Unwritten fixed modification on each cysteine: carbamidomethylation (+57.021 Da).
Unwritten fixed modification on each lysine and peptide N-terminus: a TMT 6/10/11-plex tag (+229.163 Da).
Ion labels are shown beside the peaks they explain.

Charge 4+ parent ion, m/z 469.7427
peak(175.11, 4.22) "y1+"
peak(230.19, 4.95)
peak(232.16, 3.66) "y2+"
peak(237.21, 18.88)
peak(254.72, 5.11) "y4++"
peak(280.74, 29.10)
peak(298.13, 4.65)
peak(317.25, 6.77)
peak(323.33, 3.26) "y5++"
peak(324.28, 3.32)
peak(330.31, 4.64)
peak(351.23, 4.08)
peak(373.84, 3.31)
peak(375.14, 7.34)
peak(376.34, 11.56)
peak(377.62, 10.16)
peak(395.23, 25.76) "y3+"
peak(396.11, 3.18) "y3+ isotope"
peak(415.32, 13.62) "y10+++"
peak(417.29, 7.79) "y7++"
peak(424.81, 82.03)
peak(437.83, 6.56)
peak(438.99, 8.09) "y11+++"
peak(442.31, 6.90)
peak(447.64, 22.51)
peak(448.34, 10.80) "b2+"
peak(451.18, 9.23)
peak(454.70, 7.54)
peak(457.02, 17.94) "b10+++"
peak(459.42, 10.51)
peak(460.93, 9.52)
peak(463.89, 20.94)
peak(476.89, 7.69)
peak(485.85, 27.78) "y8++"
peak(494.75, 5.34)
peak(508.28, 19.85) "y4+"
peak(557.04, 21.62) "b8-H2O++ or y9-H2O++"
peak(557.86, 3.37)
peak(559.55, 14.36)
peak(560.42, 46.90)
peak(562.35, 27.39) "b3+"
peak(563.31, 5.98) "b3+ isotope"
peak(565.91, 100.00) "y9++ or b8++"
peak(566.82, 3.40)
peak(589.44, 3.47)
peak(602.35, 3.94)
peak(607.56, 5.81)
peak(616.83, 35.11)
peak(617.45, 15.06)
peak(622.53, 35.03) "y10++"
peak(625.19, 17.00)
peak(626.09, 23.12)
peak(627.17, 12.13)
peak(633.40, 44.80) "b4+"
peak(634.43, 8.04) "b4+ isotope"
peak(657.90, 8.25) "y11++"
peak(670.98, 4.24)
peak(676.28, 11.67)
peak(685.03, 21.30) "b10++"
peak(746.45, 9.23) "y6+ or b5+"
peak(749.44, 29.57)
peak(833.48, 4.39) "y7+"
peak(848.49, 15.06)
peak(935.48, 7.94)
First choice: AFNALCHSTHLYGR
P(correct): 99%
Formula: C80[13C]4H127N24[15N]O22S; Theoretical neutral mass: 1874.9413 Da; Mass error: +0.2 ppm; Intensity explained: 44%; Bond coverage: 10 of 13; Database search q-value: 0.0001; Species: Homo sapiens; Measured neutral mass: 1874.942 Da; Order not fixed by the main ion series: A1-F2, L5-C6, S8-T9

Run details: Organism(s): Homo sapiens. Conditions of this sample: run type: fraction series; strain: Jurkat; material: cells; health: T-cell acute lymphoblastic leukemia cell line; time: 4 hours; tmt channels: vehicle (DMSO) x3, ALV1 1 µM, ALV2 1 µM; fraction: 17. The proteins underwent trypsin digestion. Instrument and fragmentation method: Orbitrap Fusion Lumos, CID. Fragment masses are of low resolution, good to about 0.5 m/z.